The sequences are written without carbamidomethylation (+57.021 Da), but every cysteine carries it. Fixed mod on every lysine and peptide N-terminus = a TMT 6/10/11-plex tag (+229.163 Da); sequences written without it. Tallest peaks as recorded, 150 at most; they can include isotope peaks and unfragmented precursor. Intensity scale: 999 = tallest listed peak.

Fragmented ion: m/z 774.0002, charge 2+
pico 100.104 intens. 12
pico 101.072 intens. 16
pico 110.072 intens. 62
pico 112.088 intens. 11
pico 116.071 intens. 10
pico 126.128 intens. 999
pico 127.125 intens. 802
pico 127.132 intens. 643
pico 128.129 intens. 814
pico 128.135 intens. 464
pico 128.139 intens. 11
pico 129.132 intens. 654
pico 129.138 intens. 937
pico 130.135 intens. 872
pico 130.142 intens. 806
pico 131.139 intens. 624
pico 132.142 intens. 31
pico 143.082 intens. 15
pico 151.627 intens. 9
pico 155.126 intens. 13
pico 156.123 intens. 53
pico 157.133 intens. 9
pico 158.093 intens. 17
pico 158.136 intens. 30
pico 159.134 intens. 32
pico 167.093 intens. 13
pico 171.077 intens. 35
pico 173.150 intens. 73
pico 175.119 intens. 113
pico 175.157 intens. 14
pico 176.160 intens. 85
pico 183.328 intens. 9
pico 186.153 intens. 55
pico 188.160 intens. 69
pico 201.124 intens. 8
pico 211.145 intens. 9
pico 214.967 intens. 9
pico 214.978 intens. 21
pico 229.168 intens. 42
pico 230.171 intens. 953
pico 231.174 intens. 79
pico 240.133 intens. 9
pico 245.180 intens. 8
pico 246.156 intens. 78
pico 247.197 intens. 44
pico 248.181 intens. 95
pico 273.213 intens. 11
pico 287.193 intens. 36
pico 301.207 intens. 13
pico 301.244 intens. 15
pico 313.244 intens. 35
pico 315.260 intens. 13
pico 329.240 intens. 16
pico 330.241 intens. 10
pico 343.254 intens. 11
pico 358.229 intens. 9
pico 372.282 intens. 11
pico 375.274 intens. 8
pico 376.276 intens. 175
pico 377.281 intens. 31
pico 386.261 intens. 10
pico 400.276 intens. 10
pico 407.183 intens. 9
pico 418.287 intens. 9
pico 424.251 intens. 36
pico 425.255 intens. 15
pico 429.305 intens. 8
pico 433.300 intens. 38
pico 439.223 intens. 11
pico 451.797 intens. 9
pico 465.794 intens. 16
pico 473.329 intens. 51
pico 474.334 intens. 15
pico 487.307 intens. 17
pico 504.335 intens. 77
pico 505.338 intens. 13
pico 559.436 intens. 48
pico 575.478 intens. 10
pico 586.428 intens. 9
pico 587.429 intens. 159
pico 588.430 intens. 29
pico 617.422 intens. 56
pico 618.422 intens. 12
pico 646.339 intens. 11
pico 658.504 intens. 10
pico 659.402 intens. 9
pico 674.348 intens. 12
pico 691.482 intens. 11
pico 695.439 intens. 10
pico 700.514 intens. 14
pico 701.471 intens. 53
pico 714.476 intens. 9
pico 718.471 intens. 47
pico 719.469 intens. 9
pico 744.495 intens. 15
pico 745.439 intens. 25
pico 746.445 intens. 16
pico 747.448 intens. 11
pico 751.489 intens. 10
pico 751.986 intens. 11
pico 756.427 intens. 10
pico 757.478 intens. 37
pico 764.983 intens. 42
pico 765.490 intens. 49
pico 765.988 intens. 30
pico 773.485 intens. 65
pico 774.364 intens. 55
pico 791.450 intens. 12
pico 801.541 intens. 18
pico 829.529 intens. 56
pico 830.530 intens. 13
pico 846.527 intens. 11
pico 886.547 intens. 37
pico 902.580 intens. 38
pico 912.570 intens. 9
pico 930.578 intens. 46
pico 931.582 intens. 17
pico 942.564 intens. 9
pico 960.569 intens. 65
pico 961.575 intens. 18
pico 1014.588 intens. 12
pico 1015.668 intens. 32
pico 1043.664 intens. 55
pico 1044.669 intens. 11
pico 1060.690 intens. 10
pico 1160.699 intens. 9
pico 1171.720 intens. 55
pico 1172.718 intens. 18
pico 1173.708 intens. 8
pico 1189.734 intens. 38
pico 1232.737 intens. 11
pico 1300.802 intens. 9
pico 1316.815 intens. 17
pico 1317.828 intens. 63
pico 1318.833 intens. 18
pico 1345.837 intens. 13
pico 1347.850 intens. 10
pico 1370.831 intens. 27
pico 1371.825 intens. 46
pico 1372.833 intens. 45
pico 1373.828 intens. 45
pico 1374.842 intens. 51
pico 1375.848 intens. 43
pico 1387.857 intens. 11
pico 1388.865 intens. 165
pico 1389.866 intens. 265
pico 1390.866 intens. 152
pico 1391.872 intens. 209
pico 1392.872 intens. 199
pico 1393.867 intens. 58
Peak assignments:
y1 376.276
y2 504.335
y3 617.422
y4 718.471
y5 846.527
y6 960.569
b1 587.429
b2 701.471
b3 829.529
b4 930.578
b4²⁺ 465.794
b5 1043.664
b6 1171.720
y2-NH3 487.307
y6-H2O 942.564
b4-H2O 912.570
a1 559.436
a3 801.541
a4 902.580
a5 1015.668
prec-NH3²⁺ 765.490
imm Q 101.072
tag ion 230.171
tag reporter 126.128
tag reporter 127.125
tag reporter 127.132
tag reporter 128.129
tag reporter 128.135
tag reporter 128.139
tag reporter 129.132
tag reporter 129.138
tag reporter 130.135
tag reporter 130.142
tag reporter 131.139
tag reporter 13C 132.142
tag ion 13C 231.174
y1 13C 377.281
y2 13C 505.338
b1 13C 588.430
y3 13C 618.422
y4 13C 719.469
prec-NH3²⁺ 13C 765.988
b3 13C 830.530
b4 13C 931.582
y6 13C 961.575
b5 13C 1044.669
b6 13C 1172.718
Possible peptides: {"KNQTLQK": "99%"}
PTMs: only the fixed ones; Theoretical neutral mass: 1545.9811 Da; Mass error: +3.1 ppm; Observed mass: 1545.986 Da

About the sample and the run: The sample derives from Mus musculus. Recorded for this sample: material: skeletal muscle. Enzyme: trypsin. Instrument for these spectra: Q Exactive HF.